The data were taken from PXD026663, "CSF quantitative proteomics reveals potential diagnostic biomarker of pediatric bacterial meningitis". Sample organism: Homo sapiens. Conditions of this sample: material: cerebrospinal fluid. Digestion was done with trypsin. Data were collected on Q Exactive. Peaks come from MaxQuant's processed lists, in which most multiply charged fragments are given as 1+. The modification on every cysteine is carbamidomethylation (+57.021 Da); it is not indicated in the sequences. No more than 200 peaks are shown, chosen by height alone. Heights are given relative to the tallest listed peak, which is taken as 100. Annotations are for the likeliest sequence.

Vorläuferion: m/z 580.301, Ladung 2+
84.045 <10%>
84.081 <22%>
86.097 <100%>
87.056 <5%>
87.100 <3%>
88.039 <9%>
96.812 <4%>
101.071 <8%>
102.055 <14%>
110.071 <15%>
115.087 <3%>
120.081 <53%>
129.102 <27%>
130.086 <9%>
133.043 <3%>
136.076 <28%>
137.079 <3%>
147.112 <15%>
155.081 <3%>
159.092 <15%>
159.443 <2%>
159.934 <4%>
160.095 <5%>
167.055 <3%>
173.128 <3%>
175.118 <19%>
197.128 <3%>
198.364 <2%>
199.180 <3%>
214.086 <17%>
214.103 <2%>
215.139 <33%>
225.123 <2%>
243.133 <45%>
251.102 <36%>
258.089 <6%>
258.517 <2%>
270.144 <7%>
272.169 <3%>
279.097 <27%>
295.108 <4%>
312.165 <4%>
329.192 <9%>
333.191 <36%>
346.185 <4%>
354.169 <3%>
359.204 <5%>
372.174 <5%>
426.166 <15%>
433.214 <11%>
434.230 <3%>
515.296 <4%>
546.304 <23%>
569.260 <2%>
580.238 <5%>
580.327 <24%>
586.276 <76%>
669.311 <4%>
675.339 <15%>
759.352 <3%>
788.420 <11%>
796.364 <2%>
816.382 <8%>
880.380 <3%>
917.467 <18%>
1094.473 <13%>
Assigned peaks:
ion	m/z
y1+	175.12
y3+	346.19
y4+	433.21
y5+	546.30
y6+	675.34
y7+	788.42
y8+	917.47
b2+	243.13
b3+	372.17
b2-H2O+	225.12
b3-H2O+	354.17
a2+	215.14
imm. E-H2O	84.05
imm. L/I	86.10
imm. N	87.06
imm. E	102.06
imm. L/I isotope	87.10
Potential peptides:
1. LEELELSGNR (99%)
Molecular formula: C48H82N14O19; Theoretical neutral mass: 1158.5881 Da; Explained intensity: 36%; Cleavages seen: 7 of 9; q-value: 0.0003; Protein match: Leucine-rich repeat-containing protein 4B (LRRC4B, Q9NT99); Protein positions: 231-240; Protein's organism: Homo sapiens; Order not shown by the fragments: L1-E2, G8-N9